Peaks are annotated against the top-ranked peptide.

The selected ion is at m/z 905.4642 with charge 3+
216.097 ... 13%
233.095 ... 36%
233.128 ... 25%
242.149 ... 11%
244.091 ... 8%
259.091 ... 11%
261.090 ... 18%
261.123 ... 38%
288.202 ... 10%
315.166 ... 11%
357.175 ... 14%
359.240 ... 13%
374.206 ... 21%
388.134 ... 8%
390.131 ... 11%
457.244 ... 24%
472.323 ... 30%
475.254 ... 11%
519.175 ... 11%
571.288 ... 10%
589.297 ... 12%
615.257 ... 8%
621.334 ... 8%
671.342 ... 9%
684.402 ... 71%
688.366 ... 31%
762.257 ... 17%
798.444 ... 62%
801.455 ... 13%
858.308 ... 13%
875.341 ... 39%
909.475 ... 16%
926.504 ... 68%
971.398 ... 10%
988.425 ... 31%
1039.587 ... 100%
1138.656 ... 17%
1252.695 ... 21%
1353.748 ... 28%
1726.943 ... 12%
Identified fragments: 288.202 (y2), 359.240 (y3), 472.323 (y4), 684.402 (y6), 798.444 (y7), 926.504 (y8), 1039.587 (y9), 1138.656 (y10), 1252.695 (y11), 1353.748 (y12), 1726.943 (y15), 261.090 (b2), 390.131 (b3), 519.175 (b4), 762.257 (b6), 875.341 (b7), 988.425 (b8), 909.475 (y8-NH3), 858.308 (b7-NH3), 971.398 (b8-NH3), 233.095 (a2), 216.097 (TN internal), 233.128 (PY-CO internal), 242.149 (LQ internal), 244.091 (EN internal), 259.091 (EE internal), 261.123 (PY internal), 315.166 (TNV internal), 357.175 (ENI internal), 374.206 (IPY internal), 388.134 (EEE internal), 475.254 (PYIT internal), 589.297 (PYITN internal), 688.366 (PYITNV internal)
Peptide matches:
  C(cm)VEEENIIPYITNVLQNPDLALR (very strong)
Modifications: carboxymethylation on C1
Molecular formula: C119H192N30O40S
Monoisotopic mass: 2713.3633 Da
Precursor mass error: +2.8 ppm
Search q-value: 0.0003
Measured neutral mass: 2713.371 Da
Specificity: one end was not made by the enzyme
Order not fixed by the main ion series: C1-V2, E5-N6, P9-I11, P18-D19, L22-R23

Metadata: Species in the dataset: Callithrix jacchus and Mus musculus. Recorded for this sample: health: normal; time: adult; extract: postsynaptic density fraction. Protein cleavage by trypsin. Fragmentation: HCD; instrument: Q Exactive HF-X.